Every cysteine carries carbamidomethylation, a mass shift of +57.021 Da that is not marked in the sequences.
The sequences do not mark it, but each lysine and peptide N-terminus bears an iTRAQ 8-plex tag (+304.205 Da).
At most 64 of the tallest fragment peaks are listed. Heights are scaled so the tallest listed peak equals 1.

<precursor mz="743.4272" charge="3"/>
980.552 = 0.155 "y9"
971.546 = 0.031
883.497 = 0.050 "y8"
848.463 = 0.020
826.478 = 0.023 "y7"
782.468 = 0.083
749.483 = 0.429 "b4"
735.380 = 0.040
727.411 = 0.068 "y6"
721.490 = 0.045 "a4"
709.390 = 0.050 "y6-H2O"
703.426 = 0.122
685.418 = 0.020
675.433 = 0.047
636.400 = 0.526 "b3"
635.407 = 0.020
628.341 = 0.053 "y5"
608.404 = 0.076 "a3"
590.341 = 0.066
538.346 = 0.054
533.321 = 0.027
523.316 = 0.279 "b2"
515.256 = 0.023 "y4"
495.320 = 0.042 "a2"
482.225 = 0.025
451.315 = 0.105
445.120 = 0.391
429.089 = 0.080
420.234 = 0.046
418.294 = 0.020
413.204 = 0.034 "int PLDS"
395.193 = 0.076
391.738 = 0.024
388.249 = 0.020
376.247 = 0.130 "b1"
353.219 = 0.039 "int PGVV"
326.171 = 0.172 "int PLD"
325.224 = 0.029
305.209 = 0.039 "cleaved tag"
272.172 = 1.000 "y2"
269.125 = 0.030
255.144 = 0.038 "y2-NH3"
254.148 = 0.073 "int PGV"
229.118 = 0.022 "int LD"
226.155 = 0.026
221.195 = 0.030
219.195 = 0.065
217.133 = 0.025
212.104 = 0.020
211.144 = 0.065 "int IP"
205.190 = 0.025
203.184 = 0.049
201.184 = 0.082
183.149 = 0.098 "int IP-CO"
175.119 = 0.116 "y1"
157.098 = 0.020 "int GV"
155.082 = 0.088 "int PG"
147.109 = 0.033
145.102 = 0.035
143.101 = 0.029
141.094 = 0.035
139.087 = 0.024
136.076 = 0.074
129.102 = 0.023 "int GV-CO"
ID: AFLIPLDSSPGVVLQDPR (confident)
Mods: only the fixed ones; Molecular formula: C95[13C]7H166N25[15N]O29; Monoisotopic mass: 2227.2519 Da; Precursor mass error: +3.5 ppm; Explained intensity: 66%; Cleavages seen: 12 of 17; Observed mass: 2227.260 Da; Order not fixed by the main ion series: P5-S9, Q15-D16

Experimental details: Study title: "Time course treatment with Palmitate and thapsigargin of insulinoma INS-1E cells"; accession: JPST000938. The sample comes from Rattus rattus. Recorded for this sample: material: INS-1E insulinoma cells; strain: INS-1E. The digesting enzyme was trypsin. Run on LTQ Orbitrap Velos, fragmented with HCD.